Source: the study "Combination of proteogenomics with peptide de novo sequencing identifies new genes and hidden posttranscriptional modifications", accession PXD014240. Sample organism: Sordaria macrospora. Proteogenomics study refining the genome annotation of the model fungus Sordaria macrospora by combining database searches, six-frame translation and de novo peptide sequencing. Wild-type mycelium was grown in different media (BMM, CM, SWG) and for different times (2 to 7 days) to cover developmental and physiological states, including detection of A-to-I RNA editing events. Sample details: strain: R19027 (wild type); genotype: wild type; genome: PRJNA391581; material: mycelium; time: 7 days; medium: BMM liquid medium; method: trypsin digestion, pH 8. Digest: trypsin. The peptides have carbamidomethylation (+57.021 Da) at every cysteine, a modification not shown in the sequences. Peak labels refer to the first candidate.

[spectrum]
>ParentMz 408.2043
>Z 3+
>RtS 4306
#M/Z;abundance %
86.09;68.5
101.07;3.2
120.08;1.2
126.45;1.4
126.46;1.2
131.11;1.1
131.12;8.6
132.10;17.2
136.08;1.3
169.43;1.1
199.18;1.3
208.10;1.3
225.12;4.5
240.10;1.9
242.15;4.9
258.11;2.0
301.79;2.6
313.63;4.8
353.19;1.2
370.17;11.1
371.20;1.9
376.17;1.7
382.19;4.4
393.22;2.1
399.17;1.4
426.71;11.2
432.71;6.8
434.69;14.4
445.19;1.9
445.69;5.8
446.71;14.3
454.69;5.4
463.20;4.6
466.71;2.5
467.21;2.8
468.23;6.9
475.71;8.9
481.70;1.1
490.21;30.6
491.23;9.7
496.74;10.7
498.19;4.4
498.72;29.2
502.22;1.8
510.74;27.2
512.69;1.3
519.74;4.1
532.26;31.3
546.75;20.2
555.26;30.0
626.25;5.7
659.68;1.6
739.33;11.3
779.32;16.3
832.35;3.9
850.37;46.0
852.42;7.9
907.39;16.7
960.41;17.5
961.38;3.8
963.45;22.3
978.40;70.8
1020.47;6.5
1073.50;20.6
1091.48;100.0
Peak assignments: 101.07 is Imm-Q | 132.10 is y1 | 225.12 is b2-NH3 | 242.15 is b2 | 353.19 is b3-H2O | 371.20 is b3 | 498.19 is y5 | 626.25 is y6 | 739.33 is y7 | 852.42 is y8 | 963.45 is b8 | 1020.47 is b9 | 1073.50 is b10-H2O
Sequence: IQELLQEAGAL, carrying a calcium ion in place of two protons (+37.947 Da) at an undetermined site
Confidence in the match: fairly high, 90%
Other contenders: none found
Source protein: Glutaredoxin domain-containing protein (SMACR_03922, A0A8S9A1F4)
Residues: 186-196
Taxon: Sordaria macrospora